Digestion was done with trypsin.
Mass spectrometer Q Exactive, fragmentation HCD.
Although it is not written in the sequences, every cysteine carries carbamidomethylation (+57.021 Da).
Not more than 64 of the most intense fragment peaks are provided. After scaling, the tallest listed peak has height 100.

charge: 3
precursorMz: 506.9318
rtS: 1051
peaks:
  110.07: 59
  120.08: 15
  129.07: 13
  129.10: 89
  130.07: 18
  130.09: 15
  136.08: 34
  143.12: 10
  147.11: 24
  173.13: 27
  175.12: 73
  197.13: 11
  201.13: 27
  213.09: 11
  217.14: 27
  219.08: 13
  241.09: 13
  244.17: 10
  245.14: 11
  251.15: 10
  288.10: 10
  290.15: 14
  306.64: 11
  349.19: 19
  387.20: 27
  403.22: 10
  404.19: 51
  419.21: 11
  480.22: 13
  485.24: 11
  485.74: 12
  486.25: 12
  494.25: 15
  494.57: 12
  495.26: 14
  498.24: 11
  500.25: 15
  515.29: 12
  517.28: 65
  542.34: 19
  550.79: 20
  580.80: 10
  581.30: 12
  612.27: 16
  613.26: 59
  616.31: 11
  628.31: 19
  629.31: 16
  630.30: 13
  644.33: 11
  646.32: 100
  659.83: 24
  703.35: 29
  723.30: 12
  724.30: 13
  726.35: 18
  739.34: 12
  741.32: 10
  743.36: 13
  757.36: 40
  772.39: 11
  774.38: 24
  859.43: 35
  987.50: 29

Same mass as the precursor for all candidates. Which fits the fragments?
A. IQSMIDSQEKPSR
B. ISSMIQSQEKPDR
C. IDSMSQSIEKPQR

Choose B, ISSMIQSQEKPDR.

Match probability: 0.99
Ions assigned:
a2	173.13
y1	175.12
b2	201.13
y2	290.15
y3	387.20
b4	419.21
y8-H2O++	485.24
y8-NH3++	485.74
y8++	494.25
y4	515.29
y9++	550.79
y10++	616.31
y5	644.33
y11++	659.83
y12++	703.35
y6	772.39
y7	859.43
y8	987.50